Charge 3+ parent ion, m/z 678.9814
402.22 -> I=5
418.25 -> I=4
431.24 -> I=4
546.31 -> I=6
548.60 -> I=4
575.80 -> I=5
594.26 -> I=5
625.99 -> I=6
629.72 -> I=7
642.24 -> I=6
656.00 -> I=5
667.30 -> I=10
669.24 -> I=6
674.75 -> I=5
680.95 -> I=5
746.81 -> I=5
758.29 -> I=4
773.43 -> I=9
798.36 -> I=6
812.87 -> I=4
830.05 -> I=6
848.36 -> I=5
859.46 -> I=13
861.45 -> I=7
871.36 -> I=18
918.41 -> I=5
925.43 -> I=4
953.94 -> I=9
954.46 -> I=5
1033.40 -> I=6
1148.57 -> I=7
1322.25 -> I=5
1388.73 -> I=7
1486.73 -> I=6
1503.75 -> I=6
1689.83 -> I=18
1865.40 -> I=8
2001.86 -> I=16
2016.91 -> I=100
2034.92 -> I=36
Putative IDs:
  QGC[Carbamidomethyl]GEDKIC[Carbamidomethyl]QSNLQLER [high]
Formula: C80H135N27O31S2
Theoretical neutral mass: 2033.9259 Da
Precursor mass error: -1.7 ppm
Share of listed intensity explained: 32%
Bond coverage: 6 of 16
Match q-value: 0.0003
Source protein: Integrin alpha-7 (Itga7, A0A8V5L190)
Organism: Mus musculus
Observed mass: 2033.922 Da
Order not fixed by the main ion series: G4-E5, K7-Q10, S11-R17
Fragment matches: int(KIC[Carbamidomethyl]) = 402.22; b7-NH3 = 758.29; y7 = 859.46; b8-NH3 = 871.36; y15++ = 925.43; y16++ = 953.94; y11 = 1388.73; y12-NH3 = 1486.73; y12 = 1503.75; y14 = 1689.83; precursor = 2034.92

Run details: The origin of the sample is Mus musculus. Sample details: material: sperm from caudal epididymis; time: 8 weeks old; multiplexed genotypes: Tmem232 knockout and wild type. For digestion, trypsin was used. These spectra were measured on timsTOF Pro. Note that fragments of known charge are reported as if singly charged.